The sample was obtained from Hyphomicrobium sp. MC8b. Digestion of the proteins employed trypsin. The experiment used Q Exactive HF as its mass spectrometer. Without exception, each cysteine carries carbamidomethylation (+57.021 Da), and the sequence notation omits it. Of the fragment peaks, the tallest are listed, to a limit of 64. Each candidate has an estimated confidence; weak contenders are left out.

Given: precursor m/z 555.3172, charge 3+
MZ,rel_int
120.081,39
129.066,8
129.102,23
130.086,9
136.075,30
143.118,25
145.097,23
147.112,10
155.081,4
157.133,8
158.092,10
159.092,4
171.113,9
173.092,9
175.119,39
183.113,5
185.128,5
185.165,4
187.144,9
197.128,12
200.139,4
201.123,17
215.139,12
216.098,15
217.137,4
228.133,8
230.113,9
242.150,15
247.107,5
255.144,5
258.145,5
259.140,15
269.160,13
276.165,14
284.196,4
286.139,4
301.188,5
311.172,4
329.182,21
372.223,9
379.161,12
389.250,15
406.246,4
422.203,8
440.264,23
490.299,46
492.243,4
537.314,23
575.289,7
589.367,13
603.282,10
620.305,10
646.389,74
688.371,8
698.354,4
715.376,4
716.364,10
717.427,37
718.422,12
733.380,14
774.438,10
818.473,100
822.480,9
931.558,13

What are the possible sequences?
AGLYTNLITAGVTLTR (prob. 99%)

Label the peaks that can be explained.
129.07 is b2, 136.08 is immonium Y, 143.12 is internal GL-CO, 145.10 is internal TA-CO, 155.08 is internal TA-H2O, 158.09 is y1-NH3, 171.11 is internal GL, 173.09 is internal TA, 175.12 is y1, 183.11 is internal VT-H2O, 187.14 is internal IT-CO, 197.13 is internal IT-H2O, 200.14 is internal NL-CO, 201.12 is internal VT, 215.14 is internal IT, 216.10 is internal TN, 228.13 is internal NL, 230.11 is internal TAG, 242.15 is b3, 258.15 is internal GVT, 259.14 is y2-NH3, 276.17 is y2, 311.17 is internal TNL-H2O, 329.18 is internal TNL, 372.22 is y3-NH3, 379.16 is internal YTN, 389.25 is y3, 490.30 is y4, 492.24 is internal LYTN, 589.37 is y5, 603.28 is b6-NH3, 620.31 is b6, 646.39 is y6, 715.38 is b7-H2O, 716.36 is b7-NH3, 717.43 is y7, 818.47 is y8, 931.56 is y9

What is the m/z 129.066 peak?
m/z 129.066 corresponds to b2, i.e. the first 2 residues (AG), charge 1+.

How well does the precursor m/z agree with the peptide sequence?
Theoretical m/z = 555.3174, thus error = -0.4 ppm.